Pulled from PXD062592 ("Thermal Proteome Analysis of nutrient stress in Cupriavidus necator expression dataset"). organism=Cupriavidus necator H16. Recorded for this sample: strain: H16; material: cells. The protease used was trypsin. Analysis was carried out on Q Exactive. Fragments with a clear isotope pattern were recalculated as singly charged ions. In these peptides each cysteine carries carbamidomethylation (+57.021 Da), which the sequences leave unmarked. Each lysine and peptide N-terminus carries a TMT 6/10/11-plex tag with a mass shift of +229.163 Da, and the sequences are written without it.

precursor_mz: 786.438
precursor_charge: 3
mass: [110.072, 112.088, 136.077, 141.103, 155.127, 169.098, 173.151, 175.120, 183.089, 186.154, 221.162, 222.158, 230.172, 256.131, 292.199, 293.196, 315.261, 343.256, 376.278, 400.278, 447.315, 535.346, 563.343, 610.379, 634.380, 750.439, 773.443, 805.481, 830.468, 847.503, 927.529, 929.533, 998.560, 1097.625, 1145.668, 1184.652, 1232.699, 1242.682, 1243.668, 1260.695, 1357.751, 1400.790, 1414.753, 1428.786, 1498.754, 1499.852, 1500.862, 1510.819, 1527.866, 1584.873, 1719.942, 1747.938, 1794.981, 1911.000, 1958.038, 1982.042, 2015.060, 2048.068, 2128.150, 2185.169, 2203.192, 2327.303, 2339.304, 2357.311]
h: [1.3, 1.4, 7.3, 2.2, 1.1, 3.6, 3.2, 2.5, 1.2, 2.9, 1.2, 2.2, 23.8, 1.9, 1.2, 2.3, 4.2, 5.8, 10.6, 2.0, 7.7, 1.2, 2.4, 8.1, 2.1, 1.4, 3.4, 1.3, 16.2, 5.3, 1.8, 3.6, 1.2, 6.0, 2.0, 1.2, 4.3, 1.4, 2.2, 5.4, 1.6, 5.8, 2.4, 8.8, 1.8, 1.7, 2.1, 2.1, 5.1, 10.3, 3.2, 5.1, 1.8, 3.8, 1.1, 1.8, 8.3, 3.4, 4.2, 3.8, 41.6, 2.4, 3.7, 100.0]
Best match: LGYAGRPASASPAVGYYAK
Assignment confidence: firm
Molecular formula: C103[13C]8H171N25[15N]2O29; Theoretical neutral mass: 2356.2945 Da; Matched intensity: 76%; Cleavages seen: 14 of 18; Source protein: 2-oxoglutarate dehydrogenase E1 component (odhA, Q59106); Residues: 909-927; Taxon: Cupriavidus necator; Neutral mass: 2356.292 Da; Residues the ladder does not order: G5-R6, P7-A10
Peak labels: 112.088 = R-NH3 immonium, 136.077 = Y immonium, 230.172 = intact tag, 256.131 = int(PAS), 315.261 = a1, 343.256 = b1, 376.278 = y1, 400.278 = b2, 447.315 = y2, 535.346 = a3, 563.343 = b3, 610.379 = y3, 634.380 = b4, 773.443 = y4, 830.468 = y5, 847.503 = b6, 927.529 = b7-NH3, 929.533 = y6, 998.560 = b8-NH3, 1097.625 = y8, 1184.652 = y9, 1232.699 = a11, 1242.682 = b11-H2O, 1243.668 = b11-NH3, 1260.695 = b11, 1357.751 = b12, 1400.790 = a13, 1428.786 = b13, 1499.852 = a14, 1500.862 = a14 13C, 1510.819 = y13, 1527.866 = b14, 1584.873 = b15, 1719.942 = a16, 1747.938 = b16, 1794.981 = y16, 1911.000 = b17, 1958.038 = y17, 1982.042 = b18, 2015.060 = y18, 2357.311 = p